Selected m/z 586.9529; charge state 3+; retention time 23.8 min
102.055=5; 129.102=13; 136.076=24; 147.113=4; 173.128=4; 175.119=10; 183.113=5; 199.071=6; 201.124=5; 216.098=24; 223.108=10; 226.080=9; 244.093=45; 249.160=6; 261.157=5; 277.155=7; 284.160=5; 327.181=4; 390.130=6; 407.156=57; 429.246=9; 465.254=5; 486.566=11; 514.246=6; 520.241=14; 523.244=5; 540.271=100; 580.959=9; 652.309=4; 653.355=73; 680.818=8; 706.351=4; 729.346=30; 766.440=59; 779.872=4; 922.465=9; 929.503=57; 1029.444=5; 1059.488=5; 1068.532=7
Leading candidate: ISTPGMLTDHYNPANK 0.99
Modifications: none | Precursor error: -2.2 ppm | Bonds covered: 9 of 15 | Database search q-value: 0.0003 | From protein: Peptidase membrane zinc metallopeptidase (Celly_0907, F0RDJ1) | Position in protein: 59-74 | Protein's organism: Cellulophaga lytica | Neutral mass: 1757.837 Da | Termini: one end was not made by the enzyme | Order taken from the database: I1-S2, M6-L7, T8-H10, Y11-N12, P13-A14
Annotated peaks:
102.055=5 = unassigned; 129.102=13 = y1-H2O; 136.076=24 = Y immonium; 147.113=4 = y1; 173.128=4 = a2; 175.119=10 = unassigned; 183.113=5 = b2-H2O; 199.071=6 = unassigned; 201.124=5 = b2; 216.098=24 = unassigned; 223.108=10 = unassigned; 226.080=9 = unassigned; 244.093=45 = unassigned; 249.160=6 = unassigned; 261.157=5 = y2; 277.155=7 = unassigned; 284.160=5 = b3-H2O; 327.181=4 = unassigned; 390.130=6 = unassigned; 407.156=57 = unassigned; 429.246=9 = y4; 465.254=5 = unassigned; 486.566=11 = y13+++; 514.246=6 = unassigned; 520.241=14 = unassigned; 523.244=5 = unassigned; 540.271=100 = unassigned; 580.959=9 = unassigned; 652.309=4 = y11++; 653.355=73 = unassigned; 680.818=8 = y12++; 706.351=4 = y6; 729.346=30 = y13++; 766.440=59 = unassigned; 779.872=4 = y14++; 922.465=9 = unassigned; 929.503=57 = unassigned; 1029.444=5 = unassigned; 1059.488=5 = y9; 1068.532=7 = unassigned

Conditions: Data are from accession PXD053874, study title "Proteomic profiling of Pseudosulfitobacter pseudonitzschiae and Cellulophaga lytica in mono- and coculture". Species in the dataset: Cellulophaga lytica and Pseudosulfitobacter pseudonitzschiae. Sample details: material: cells from agar colonies; medium: RMAR agar (1.2% agar). Digest: trypsin. Setup: Orbitrap Exploris 480, HCD.